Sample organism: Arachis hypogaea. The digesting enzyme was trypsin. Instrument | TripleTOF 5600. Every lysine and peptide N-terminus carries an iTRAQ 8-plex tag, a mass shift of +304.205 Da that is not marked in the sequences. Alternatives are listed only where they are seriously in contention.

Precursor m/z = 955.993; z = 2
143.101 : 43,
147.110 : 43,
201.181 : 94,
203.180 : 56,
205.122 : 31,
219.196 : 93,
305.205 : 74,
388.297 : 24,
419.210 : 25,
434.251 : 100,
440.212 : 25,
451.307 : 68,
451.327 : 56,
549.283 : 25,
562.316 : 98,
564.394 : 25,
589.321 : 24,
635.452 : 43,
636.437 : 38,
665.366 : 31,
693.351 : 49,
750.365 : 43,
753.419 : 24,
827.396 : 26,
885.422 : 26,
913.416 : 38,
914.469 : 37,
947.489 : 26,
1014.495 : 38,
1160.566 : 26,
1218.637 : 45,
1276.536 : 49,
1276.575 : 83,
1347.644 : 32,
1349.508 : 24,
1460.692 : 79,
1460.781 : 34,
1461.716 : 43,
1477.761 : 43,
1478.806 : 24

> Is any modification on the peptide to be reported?
Modifications to report: none.

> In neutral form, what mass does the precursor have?
By the relation M = (m/z − 1.00728) × 2, M is 1909.971 Da.

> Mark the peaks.
mz,ion
451.327,y1+
564.394,y2+
1218.637,y8+
1477.761,y10+
434.251,b1+
562.316,b2+
693.351,b3+
750.365,b4+
1014.495,b6+
1276.575,b8+
1347.644,b9+
1460.692,b10+
665.366,a3+
947.489,precursor-NH3++

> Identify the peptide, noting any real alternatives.
#1 EQMGYTFDALK (99%)